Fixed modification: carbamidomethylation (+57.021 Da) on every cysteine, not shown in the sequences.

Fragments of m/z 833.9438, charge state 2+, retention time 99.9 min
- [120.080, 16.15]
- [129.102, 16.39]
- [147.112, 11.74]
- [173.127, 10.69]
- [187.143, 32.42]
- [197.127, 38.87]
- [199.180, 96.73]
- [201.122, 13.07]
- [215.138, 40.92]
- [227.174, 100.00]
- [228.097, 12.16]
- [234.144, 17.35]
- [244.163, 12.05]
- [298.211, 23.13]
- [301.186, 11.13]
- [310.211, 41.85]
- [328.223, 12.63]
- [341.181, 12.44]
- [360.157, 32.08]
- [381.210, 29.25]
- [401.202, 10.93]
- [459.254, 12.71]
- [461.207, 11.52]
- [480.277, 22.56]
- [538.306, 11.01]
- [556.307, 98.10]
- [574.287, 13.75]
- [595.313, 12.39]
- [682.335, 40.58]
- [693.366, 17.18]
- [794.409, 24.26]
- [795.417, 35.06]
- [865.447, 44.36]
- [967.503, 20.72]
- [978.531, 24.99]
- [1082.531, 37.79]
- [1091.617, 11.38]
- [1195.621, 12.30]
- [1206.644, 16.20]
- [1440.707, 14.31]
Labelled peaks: 120.080 is F immonium, 129.102 is y1-H2O+, 147.112 is y1+, 173.127 is int(SI-CO), 199.180 is a2+, 201.122 is int(SI), 227.174 is b2+, 234.144 is y2+, 298.211 is b3+, 381.210 is y3+, 401.202 is int(IDTA), 480.277 is y4+, 682.335 is y6+, 795.417 is y7+, 967.503 is y9+, 1082.531 is y10+, 1195.621 is y11+, 1440.707 is y14+
Suggested sequence: LLASSIDTAISDVFSK
Certainty: firm, 99%
Chemical formula: C74H123N17O26
Theoretical neutral mass: 1665.8825 Da
Error: -5.7 ppm
Share of listed intensity explained: 49%
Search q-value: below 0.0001
Protein match: Metallo-beta-lactamase domain-containing protein (NITMOv2_4524, A0A0K2GIW5)
Precursor neutral mass: 1665.873 Da
Residues the ladder does not order: T8-A9, S11-D12

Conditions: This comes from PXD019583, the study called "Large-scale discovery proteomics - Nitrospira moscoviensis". In terms of species, the sample is from Nitrospira moscoviensis. Protein cleavage by trypsin. The instrument was Q Exactive.